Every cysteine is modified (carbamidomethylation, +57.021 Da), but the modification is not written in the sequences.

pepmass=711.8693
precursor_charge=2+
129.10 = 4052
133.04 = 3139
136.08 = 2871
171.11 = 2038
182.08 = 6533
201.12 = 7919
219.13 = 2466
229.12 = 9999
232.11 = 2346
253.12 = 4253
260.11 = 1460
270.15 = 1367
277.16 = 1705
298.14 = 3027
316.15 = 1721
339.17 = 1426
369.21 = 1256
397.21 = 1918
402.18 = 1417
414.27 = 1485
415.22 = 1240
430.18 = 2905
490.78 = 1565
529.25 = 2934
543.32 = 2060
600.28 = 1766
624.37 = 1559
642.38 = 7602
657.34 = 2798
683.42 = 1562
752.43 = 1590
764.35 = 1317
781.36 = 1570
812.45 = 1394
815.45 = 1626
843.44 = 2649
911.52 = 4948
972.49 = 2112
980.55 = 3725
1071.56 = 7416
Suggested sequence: VESVKVPTACVAY (0.99)
Mods: only the fixed ones; Elemental formula: C63H103N15O20S; Error: +1.1 ppm; Bonds covered: 9 of 12; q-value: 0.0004; Protein: Vitellogenin-2 (vit-2, P05690); Location: 1601-1613; Taxon: Caenorhabditis elegans; Measured neutral mass: 1421.724 Da; Stretches of unproven order: V1-E2, P7-A9
Annotated peaks:
133.04: immonium C(cam)
136.08: immonium Y
171.11: internal VA
182.08: y1
201.12: a2
229.12: b2
232.11: internal CV-CO
253.12: y2
260.11: internal CV
270.15: internal PTA
298.14: b3-H2O
316.15: b3
369.21: internal VPTA
397.21: b4-H2O
402.18: internal ACVA
414.27: internal SVKV
415.22: b4
430.18: internal PTAC
529.25: internal PTACV
543.32: b5
600.28: internal PTACVA
624.37: b6-H2O
642.38: b6
781.36: y7
911.52: b9
1071.56: b10

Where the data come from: This one is from Caenorhabditis elegans. Conditions of this sample: strain: syp-4::ha(ie29); gfp::cosa-1(meIs8); genotype: HA-tagged SYP-4, GFP-tagged COSA-1; material: meiotic nuclei from germline; time: young adult (48 hours after L1); medium: peptone-enriched nematode growth medium with E. coli OP50; treatment: bait: anti-HA antibody (SYP-4::HA); extract: anti-HA immunoprecipitation, in-gel digestion. The proteins had been digested by chymotrypsin.